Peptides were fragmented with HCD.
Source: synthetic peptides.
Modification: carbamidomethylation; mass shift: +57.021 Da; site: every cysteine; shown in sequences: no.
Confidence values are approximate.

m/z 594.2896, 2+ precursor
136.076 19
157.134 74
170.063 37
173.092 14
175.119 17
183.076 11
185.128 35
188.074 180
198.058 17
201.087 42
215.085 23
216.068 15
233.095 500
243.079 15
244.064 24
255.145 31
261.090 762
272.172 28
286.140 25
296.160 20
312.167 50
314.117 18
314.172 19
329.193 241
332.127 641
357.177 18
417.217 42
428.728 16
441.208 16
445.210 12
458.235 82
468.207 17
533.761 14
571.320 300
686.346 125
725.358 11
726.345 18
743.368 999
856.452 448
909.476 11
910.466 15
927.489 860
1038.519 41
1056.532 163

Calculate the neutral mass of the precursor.
Subtract 1.00728 from the m/z and multiply the result by 2: 1186.565 Da.

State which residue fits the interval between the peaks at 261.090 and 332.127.
The gap amounts to 71.037; the matching residue is alanine (A) at residue mass 71.037.

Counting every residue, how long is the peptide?
Residues: 11.

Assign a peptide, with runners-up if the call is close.
MEALGDLEGPR
How sure: very strong, 99%
Not ruled out: none

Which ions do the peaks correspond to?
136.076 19 unassigned
157.134 74 int AL-CO
170.063 37 unassigned
173.092 14 int EA-CO
175.119 17 y1
183.076 11 int EA-H2O
185.128 35 int AL
188.074 180 unassigned
198.058 17 unassigned
201.087 42 int EA
215.085 23 unassigned
216.068 15 unassigned
233.095 500 a2
243.079 15 b2-H2O
244.064 24 unassigned
255.145 31 y2-NH3
261.090 762 b2
272.172 28 y2
286.140 25 int LGD
296.160 20 int EAL-H2O
312.167 50 y3-NH3
314.117 18 b3-H2O
314.172 19 int EAL
329.193 241 y3
332.127 641 b3
357.177 18 int ALGD
417.217 42 a4
428.728 16 y8^2
441.208 16 y4-NH3
445.210 12 b4
458.235 82 y4
468.207 17 unassigned
533.761 14 unassigned
571.320 300 y5
686.346 125 y6
725.358 11 y7-H2O
726.345 18 y7-NH3
743.368 999 y7
856.452 448 y8
909.476 11 y9-H2O
910.466 15 y9-NH3
927.489 860 y9
1038.519 41 y10-H2O
1056.532 163 y10